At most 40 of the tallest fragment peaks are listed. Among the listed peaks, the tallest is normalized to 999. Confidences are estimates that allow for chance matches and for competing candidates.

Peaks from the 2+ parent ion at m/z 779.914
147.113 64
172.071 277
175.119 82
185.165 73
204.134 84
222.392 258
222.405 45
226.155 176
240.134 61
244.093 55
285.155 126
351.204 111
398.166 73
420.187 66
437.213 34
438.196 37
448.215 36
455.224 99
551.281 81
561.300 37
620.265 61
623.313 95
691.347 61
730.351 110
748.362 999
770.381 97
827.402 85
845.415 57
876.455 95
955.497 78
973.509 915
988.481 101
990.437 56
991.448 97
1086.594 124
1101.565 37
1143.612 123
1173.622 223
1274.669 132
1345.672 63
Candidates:
1. GNLTSLPKPGGGEFGK (0.99)
Theoretical neutral mass: 1557.8151 Da
Bond coverage: 10 of 15
Neutral mass: 1557.813 Da
Order not fixed by the main ion series: G1-N2, P9-E13
Interpreted peaks: [(147.113, "y1"), (172.071, "b2"), (204.134, "y2"), (226.155, "int. PK"), (244.093, "int. GGE"), (285.155, "b3"), (351.204, "y3"), (398.166, "int. PGGGE"), (455.224, "b5-H2O"), (730.351, "y8-H2O"), (748.362, "y8"), (876.455, "y9"), (955.497, "y10-H2O"), (973.509, "y10"), (1086.594, "y11"), (1173.622, "y12"), (1274.669, "y13")]

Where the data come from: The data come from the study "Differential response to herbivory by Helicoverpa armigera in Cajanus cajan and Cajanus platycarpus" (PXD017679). Sample species: Cajanus cajan. The sample: material: leaf. Protein digestion was performed with trypsin. Spectrometer: Q Exactive HF.